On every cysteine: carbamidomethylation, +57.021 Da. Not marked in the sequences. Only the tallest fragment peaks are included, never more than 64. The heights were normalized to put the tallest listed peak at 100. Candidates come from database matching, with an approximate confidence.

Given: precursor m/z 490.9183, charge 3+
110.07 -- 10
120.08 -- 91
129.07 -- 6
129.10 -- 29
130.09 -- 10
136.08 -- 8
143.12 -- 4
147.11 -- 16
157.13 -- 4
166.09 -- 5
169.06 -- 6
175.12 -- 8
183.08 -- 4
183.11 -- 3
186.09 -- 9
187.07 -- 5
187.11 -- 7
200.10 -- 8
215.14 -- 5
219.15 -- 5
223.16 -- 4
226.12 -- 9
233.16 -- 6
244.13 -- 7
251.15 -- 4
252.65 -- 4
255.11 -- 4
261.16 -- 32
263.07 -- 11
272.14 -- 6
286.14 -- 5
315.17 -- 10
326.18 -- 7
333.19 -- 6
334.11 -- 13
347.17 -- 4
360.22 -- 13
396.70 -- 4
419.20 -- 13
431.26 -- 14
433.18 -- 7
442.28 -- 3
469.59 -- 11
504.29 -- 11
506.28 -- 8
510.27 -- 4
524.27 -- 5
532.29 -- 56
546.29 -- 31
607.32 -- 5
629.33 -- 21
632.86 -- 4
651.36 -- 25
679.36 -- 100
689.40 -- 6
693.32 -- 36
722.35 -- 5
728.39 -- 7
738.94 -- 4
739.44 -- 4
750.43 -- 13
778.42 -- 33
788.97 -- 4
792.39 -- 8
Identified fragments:
m/z 147.11: y1 +K
m/z 261.16: y2 +N
m/z 360.22: y3 +V
m/z 431.26: y4 +A
m/z 546.29: y5 +D
m/z 693.32: y6 +M(+15.99)
m/z 347.17: y6(2+)
m/z 792.39: y7 +V
m/z 396.70: y7(2+)
m/z 272.14: b2 +DR
m/z 419.20: b3 +F
m/z 532.29: b4 +L
m/z 679.36: b5 +F
m/z 778.42: b6 +V
m/z 129.10: y1-H2O
m/z 130.09: y1-NH3
m/z 244.13: y2-NH3
m/z 629.33: y6-CH4SO
m/z 315.17: y6-CH4SO(2+)
m/z 728.39: y7-CH4SO
m/z 255.11: b2-NH3
m/z 504.29: a4
m/z 651.36: a5
m/z 750.43: a6
m/z 469.59: parent-CH4SO(3+)
m/z 187.07: int DA
m/z 263.07: int M(+15.99)D
m/z 286.14: int DAV
m/z 334.11: int M(+15.99)DA
m/z 433.18: int VM(+15.99)DA
m/z 120.08: immonium F
Proposed peptides:
1) DRFLFVM(+15.99)DAVNK [99%]
PTMs: oxidation on M7
Elemental formula: C66H103N17O19S
Theoretical neutral mass: 1469.7337 Da
Explained intensity: 78%
Bond coverage: 10 of 11
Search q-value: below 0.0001
Residues the ladder does not order: D1-R2

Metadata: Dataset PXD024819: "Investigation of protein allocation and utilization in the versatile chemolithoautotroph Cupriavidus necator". This one is from Cupriavidus necator H16. Sample conditions: strain: H16 (DSM 428); genome: GCA_000009285.2; material: whole cells; setting: chemostat steady state; medium: minimal medium, ammonium limitation (fructose carbon source); dilution rate: 0.20 per hour. Digestion was done with trypsin. Setup: Q Exactive HF, HCD.